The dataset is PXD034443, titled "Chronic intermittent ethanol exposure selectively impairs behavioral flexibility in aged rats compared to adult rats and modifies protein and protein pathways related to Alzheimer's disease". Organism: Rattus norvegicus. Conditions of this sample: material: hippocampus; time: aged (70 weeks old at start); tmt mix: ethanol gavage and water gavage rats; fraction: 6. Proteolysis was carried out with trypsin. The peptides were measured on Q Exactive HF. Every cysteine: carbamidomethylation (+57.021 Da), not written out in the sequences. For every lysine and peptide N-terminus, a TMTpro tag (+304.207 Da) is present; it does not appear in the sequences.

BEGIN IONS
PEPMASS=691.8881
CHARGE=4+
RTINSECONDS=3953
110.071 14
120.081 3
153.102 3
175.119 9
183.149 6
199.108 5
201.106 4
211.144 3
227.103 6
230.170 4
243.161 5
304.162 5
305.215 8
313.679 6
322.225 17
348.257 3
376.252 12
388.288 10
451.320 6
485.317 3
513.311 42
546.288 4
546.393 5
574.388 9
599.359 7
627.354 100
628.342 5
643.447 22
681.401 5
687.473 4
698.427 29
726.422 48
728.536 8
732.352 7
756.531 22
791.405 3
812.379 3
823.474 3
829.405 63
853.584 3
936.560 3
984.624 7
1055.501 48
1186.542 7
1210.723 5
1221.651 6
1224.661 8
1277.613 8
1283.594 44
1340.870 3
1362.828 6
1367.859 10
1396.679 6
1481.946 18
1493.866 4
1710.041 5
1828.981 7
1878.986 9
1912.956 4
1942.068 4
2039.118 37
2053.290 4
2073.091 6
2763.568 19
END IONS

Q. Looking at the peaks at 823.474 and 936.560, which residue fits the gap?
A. Delta = 113.086; match: leucine or isoleucine (L/I) (residue mass 113.084).

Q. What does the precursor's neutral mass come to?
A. Computed: 2763.523 Da. Method: (m/z − 1.00728) × 4.

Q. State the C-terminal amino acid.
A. Residue: arginine (R).

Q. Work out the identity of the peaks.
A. {"175.119": "y1", "304.162": "y2", "546.288": "y4", "732.352": "y6", "829.405": "y7", "1055.501": "y9", "1186.542": "y10", "1283.594": "y11", "1396.679": "y12", "1828.981": "y13", "1942.068": "y14", "2039.118": "y15", "376.252": "b1", "513.311": "b2", "627.354": "b3", "726.422": "b4", "823.474": "b5", "936.560": "b6", "1481.946": "b8", "1710.041": "b10", "812.379": "y7-NH3", "348.257": "a1", "485.317": "a2", "599.359": "a3", "698.427": "a4", "183.149": "internal PL-CO", "199.108": "internal PE-CO", "211.144": "internal PL", "227.103": "internal PE", "546.393": "internal LK", "643.447": "internal PLK", "756.531": "internal PLKL", "853.584": "internal PLKLP", "984.624": "internal PLKLPM", "110.071": "immonium H", "305.215": "cleaved tag"}

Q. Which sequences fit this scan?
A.
1. AHNVPLKLPMPEPGELEER (confident, 99%)